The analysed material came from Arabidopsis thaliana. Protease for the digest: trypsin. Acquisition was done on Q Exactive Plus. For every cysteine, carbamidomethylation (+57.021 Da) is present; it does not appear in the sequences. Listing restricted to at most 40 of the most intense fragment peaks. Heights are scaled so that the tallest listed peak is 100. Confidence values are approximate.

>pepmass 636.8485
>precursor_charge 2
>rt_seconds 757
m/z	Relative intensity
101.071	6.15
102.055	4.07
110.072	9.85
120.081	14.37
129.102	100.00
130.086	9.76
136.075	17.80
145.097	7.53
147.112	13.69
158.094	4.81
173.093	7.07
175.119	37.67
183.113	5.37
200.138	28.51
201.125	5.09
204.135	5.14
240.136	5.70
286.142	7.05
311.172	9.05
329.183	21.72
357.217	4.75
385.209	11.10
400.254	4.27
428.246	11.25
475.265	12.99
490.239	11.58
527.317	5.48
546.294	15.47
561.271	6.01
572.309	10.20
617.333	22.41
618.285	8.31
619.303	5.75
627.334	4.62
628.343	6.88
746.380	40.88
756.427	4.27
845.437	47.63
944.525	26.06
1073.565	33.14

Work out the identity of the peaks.
175.119 y1
475.265 y5
546.294 y6
617.333 y7
746.380 y8
845.437 y9
944.525 y10
1073.565 y11
200.138 b2
329.183 b3
428.246 b4
527.317 b5
158.094 y1-NH3
183.113 b2-NH3
311.172 b3-H2O
400.254 a4
628.343 precursor-NH3++
102.055 immonium E

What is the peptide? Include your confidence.
AKEVVEAAGGSVR (secure)

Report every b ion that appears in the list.
b2, b3, b4 and b5.

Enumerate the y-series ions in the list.
y1, y5, y6, y7, y8, y9, y10 and y11.